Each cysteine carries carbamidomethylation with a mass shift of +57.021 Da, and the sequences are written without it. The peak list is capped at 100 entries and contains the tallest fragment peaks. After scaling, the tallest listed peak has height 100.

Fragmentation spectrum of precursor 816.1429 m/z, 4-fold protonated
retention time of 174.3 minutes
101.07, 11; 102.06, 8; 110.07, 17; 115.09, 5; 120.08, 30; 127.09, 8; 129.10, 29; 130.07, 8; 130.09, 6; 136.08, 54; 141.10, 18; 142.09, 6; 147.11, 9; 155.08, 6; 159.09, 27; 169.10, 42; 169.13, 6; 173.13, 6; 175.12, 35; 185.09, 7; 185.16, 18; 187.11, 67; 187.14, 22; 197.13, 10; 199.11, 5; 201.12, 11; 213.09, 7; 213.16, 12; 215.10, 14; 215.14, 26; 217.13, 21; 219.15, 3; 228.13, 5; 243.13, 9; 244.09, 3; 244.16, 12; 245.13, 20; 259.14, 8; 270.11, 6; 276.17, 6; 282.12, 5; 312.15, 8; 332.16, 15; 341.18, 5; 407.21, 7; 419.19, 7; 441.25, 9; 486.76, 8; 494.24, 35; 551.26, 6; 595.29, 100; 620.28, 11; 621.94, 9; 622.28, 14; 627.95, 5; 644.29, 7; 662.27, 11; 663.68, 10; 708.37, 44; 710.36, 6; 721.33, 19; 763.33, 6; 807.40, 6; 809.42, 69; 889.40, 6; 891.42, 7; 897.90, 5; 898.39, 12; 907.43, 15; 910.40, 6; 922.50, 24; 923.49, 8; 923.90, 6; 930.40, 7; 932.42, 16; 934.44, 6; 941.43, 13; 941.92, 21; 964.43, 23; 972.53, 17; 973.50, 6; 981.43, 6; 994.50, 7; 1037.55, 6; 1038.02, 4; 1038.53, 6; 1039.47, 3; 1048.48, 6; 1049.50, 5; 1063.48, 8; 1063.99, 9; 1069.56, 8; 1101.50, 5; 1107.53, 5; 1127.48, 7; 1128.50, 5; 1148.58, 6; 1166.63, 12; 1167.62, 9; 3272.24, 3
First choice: DVPAYSQDTFKVHYENNSPFLTITSMTR [99%]
Formula: C145H217N37O47S
Error: -0.7 ppm
Matched intensity: 56%
Backbone bonds with an ion: 12 of 27
Protein match: Dolichyl-diphosphooligosaccharide--protein glycosyltransferase subunit 1 (RPN1, P04843)
Residues: 205-232
Stretches of unproven order: D1-V2, A4-Y14, E15-S18, P19-F20
Peak annotations: 175.12 (y1 +R); 276.17 (y2 +T); 407.21 (y3 +M); 494.24 (y4 +S); 595.29 (y5 +T); 708.37 (y6 +I); 809.42 (y7 +T); 922.50 (y8 +L); 1166.63 (y10 +PF); 215.10 (b2 +DV); 312.15 (b3 +P); 551.26 (b14^3+); 1048.48 (b18^2+); 259.14 (y2-17); 1039.47 (b18-18^2+); 187.11 (a2); 141.10 (internal PA-28); 169.10 (internal PA); 169.13 (internal VP-28); 185.09 (internal SP); 187.14 (internal LT-28); 197.13 (internal VP); 215.14 (internal LT); 217.13 (internal PF-28); 245.13 (internal PF); 332.16 (internal PAY); 419.19 (internal PAYS); 662.27 (internal PAYSQD); 101.07 (Q immonium); 102.06 (E immonium); 110.07 (H immonium); 120.08 (F immonium); 136.08 (Y immonium)

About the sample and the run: Organism of origin: Homo sapiens. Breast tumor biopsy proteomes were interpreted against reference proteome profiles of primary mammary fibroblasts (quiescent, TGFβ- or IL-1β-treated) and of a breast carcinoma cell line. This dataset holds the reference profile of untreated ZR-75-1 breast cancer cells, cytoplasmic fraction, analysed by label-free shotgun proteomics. Recorded for this sample: strain: ZR-75-1; material: cultured breast cancer cells; health: breast carcinoma cell line; method: label-free LC-MS/MS, Q Exactive. Peptides were produced with trypsin as the protease. Ions fragmented via HCD.